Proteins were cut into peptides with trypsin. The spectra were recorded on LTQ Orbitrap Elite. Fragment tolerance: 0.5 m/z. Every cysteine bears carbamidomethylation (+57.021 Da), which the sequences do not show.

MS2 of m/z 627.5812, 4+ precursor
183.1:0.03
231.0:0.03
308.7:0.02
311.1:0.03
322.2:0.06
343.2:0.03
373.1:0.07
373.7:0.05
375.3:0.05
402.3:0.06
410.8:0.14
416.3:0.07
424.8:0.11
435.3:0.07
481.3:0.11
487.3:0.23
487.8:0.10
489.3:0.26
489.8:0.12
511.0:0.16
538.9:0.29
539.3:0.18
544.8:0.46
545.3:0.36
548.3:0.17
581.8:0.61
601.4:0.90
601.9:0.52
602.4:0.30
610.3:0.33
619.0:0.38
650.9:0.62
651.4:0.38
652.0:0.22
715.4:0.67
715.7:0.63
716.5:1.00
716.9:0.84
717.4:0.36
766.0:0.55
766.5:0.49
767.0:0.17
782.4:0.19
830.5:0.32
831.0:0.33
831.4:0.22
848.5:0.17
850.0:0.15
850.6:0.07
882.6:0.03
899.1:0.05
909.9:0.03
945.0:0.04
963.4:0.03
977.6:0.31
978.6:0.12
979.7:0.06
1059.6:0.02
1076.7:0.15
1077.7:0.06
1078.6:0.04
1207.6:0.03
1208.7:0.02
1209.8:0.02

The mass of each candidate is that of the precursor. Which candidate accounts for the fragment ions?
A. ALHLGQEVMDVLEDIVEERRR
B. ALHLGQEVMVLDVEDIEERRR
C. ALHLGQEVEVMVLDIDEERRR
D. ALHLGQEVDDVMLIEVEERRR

ALHLGQEVEVMVLDIDEERRR, labeled C. Matched b and y ions by option: 13 for A, 16 for B, 21 for C and 14 for D.

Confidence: very high
Peak assignments:
716.5 y_11^2
601.4 y_9^2
650.9 y_10^2
766.0 y_12^2
544.8 y_8^2
830.5 y_13^2
977.6 b_9
538.9 b_10^2
489.3 b_9^2
487.3 y_3
848.5 b_8
511.0 y_12^3
1076.7 b_10
978.6 b_9 iso1
424.8 b_8^2
373.1 y_5^2
435.3 b_4
322.2 b_3
1077.7 b_10 iso1
375.3 b_7^2
1207.6 b_11
1209.8 y_20-H2O^2
1059.6 b_10-NH3
1208.7 b_11 iso1
308.7 y_4^2